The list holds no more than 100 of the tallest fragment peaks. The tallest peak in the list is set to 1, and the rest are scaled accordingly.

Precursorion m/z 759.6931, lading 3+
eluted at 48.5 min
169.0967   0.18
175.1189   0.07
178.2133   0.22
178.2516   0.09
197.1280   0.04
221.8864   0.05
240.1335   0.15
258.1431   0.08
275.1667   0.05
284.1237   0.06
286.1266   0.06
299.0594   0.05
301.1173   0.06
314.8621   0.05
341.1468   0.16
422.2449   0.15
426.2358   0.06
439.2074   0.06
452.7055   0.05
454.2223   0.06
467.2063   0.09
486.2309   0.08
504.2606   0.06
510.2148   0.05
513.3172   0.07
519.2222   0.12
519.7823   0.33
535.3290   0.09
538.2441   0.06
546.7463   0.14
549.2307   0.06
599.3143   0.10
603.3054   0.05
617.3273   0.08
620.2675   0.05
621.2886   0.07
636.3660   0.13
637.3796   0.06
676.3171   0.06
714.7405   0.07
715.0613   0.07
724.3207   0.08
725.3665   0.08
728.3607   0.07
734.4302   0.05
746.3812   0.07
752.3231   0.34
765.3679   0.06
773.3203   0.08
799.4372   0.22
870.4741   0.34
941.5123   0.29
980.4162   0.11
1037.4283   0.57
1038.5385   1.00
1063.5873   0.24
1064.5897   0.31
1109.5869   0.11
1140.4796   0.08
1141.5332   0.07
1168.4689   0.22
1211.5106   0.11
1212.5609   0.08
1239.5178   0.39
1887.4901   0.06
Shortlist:
- ANSGHPGMPMGMAPAAYTLFQK (confidence 0.99)
Formula: C100H153N27O28S3; Theoretical neutral mass: 2276.0541 Da; Error: +1.5 ppm; Share of listed intensity explained: 52%; Protein: Uncharacterized protein (I4F81_011448, A0ACC3CFC2); Position in protein: 92-113
Fragment ions: 169.0967 internal-AP, 240.1335 internal-APA, 258.1431 y2-NH3+, 275.1667 y2+, 422.2449 y3+, 439.2074 a5+, 467.2063 b5+, 510.2148 b11-H2O++, 519.2222 b11++, 519.7823 y9++, 535.3290 y4+, 617.3273 internal-PAAYTL, 620.2675 b13++, 636.3660 y5+, 724.3207 a8+, 752.3231 b8+, 799.4372 y6+, 870.4741 y7+, 941.5123 y8+, 980.4162 b10+, 1037.4283 b11+, 1109.5869 y10+, 1140.4796 a12+, 1168.4689 b12+, 1211.5106 a13+, 1239.5178 b13+

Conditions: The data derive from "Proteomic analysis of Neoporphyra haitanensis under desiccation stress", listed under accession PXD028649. Sample: Pyropia haitanensis. Sample conditions: material: thalli; treatment: desiccation to 5% relative water content. Digest: trypsin. How were the spectra acquired? On Orbitrap Fusion Lumos, using HCD.